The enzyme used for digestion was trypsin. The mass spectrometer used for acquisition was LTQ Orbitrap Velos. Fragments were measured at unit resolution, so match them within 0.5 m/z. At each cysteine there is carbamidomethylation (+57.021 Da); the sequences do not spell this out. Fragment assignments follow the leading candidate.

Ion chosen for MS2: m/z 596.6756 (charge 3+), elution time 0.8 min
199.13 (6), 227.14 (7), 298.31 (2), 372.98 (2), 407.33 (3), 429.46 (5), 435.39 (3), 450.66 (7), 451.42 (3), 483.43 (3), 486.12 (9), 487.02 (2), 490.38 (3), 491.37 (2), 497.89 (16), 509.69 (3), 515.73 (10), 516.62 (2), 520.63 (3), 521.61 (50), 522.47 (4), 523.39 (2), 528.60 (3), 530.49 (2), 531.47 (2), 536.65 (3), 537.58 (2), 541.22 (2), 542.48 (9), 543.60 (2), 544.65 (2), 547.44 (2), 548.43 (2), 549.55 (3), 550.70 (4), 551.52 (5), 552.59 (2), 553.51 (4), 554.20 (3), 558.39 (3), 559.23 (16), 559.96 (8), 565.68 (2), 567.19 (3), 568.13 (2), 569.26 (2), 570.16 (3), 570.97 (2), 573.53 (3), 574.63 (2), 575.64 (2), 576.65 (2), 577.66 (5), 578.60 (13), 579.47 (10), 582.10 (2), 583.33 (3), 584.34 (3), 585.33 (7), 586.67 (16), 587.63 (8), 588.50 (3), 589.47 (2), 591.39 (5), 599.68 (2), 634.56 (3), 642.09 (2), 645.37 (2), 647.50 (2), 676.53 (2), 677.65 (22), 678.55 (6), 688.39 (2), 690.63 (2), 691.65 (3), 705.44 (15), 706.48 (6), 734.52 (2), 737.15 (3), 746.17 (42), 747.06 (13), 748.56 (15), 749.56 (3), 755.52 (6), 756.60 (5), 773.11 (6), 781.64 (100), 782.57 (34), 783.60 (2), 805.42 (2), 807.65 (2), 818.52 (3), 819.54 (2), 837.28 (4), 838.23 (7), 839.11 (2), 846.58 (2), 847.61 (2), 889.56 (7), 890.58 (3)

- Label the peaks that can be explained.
  y(4): 490.38
y(6): 705.44
y(7): 818.52
y(8): 889.56
y(12) 2+: 677.65
y(13) 2+: 746.17
y(13) 3+: 497.89
y(14) 2+: 781.64
y(14) 3+: 521.61
y(15) 3+: 559.23
b(2): 227.14
b(3): 298.31
b(4): 435.39
b(9) 2+: 486.12
b(10) 2+: 542.48
y(6) isotope: 706.48
y(8) isotope: 890.58

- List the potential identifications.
  LLAHRPPNALNTTLTR (99%)

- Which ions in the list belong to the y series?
  y4, y6, y7, y8, y12, y13, y14 and y15.